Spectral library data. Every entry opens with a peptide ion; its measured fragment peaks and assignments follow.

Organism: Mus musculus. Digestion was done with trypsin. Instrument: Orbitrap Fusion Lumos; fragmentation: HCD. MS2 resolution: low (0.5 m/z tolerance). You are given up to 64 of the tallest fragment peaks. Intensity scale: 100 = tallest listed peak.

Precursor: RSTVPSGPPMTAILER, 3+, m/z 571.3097
(129.2,17) a1
(143.2,19)
(171.1,11)
(175.1,9) y1
(185.1,11)
(199.3,9)
(201.2,6)
(213.2,5)
(215.1,5)
(224.2,5)
(235.2,4)
(240.1,5)
(304.3,4) y2
(305.7,7)
(334.3,17)
(343.4,9) b7++
(383.3,5)
(391.8,17) b8++
(417.3,10) y3
(440.4,17) b9++
(443.3,8)
(444.3,35) b4
(465.7,9) y8++
(466.4,9)
(514.4,72) y9++
(530.3,14) y4
(563.0,23)
(566.0,26)
(600.4,13) a6
(601.4,17) y5
(628.4,14) b6
(657.4,11) a7
(685.4,100) b7
(686.4,34) b7 M+1
(702.4,26) y6
(703.3,10) y6 M+1
(705.5,16)
(713.4,7)
(728.9,13)
(782.5,7) b8
(819.5,3)
(833.5,11) y7
(834.5,7) y7 M+1
(852.6,3)
(874.9,3)
(884.1,7)
(912.5,7) y8-H2O
(928.6,7)
(930.5,74) y8
(931.5,43) y8 M+1
(932.5,11)
(943.5,8)
(1010.5,3) b10
(1011.6,3)
(1014.2,2)
(1027.5,5) y9
(1028.5,4) y9 M+1
(1084.7,2) y10
(1129.5,1)
(1153.7,1)
(1155.3,1)
(1171.6,3) y11
(1182.6,2) b12
(1183.7,1) b12 M+1
Posterior probability: 99%

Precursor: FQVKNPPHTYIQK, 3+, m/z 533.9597
(120.2,43) imm F
(129.1,75) y1-H2O
(130.1,26)
(147.1,43) y1
(165.1,51)
(187.1,46)
(221.1,19)
(228.2,22)
(259.1,21) b2-NH3
(262.1,56)
(276.2,90) b2
(288.1,16)
(342.3,16)
(343.3,12)
(349.3,9)
(359.1,11)
(369.2,9)
(375.2,14) b3
(460.6,13)
(474.8,14) b8++
(479.4,86)
(485.0,58) y12+++
(486.1,15)
(492.5,47) y8++
(516.5,28) b9-H2O++
(522.7,59)
(528.1,76) p-H2O+++
(528.8,34)
(606.9,35) b10++
(613.5,44) y10++
(652.3,25) y5
(658.5,26)
(663.1,100) y11++
(663.9,40)
(714.7,27)
(715.4,26)
(718.5,18)
(727.5,31)
(728.3,12)
(789.4,14) y6
(806.3,43)
(807.3,11)
(850.4,14)
(851.4,34)
(852.4,16)
(886.4,12) y7
(951.6,6)
(952.5,6)
(965.5,4) y8-H2O
(983.5,41) y8
(984.5,19) y8 M+1
(985.5,9)
(1030.5,4)
(1050.5,4)
(1080.6,4) y9-NH3
(1081.7,4) y9-NH3 M+1
(1097.5,14) y9
(1098.5,9) y9 M+1
(1129.6,2)
(1162.6,2)
(1178.6,2)
(1179.6,4)
(1180.7,3)
(1212.7,1) b10
Posterior probability: 99%

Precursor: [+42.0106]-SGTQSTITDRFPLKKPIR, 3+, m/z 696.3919
(129.1,25)
(130.1,6)
(131.1,9)
(169.0,6) b2-H2O
(175.1,8) y1
(198.1,8)
(242.2,10)
(244.2,19)
(260.1,7) a3
(270.2,12) y2-H2O or b3-H2O
(287.1,7)
(288.1,18) y2 or b3
(301.3,4)
(350.0,4)
(380.2,4)
(381.4,4)
(385.2,6) y3
(398.2,10) b4-H2O
(416.2,6) b4
(426.4,11) y7++
(431.2,5)
(449.3,5)
(491.5,4)
(495.5,4)
(503.2,8) b5
(513.4,8) y4
(537.3,6)
(554.4,7)
(578.0,23) y9++
(595.1,14)
(653.7,54) y17+++
(671.9,60)
(684.8,45)
(690.6,59) p-H2O+++
(691.4,54)
(725.3,10)
(742.6,32) y12++
(743.6,9)
(778.4,9)
(793.2,50) y13++
(794.1,15)
(829.7,35)
(836.7,100) y14++
(837.6,29)
(852.8,42)
(862.2,15)
(879.5,14)
(900.6,56) y15++ or b16++
(901.6,24)
(934.5,7)
(951.2,9) y16++
(957.2,7) b17++
(979.8,11) y17++
(1006.6,3)
(1007.5,8)
(1062.5,3)
(1063.6,6)
(1089.2,4)
(1094.5,7)
(1113.0,5)
(1114.2,6)
(1176.5,3)
(1195.6,3)
(1236.6,4) b11
Posterior probability: 99%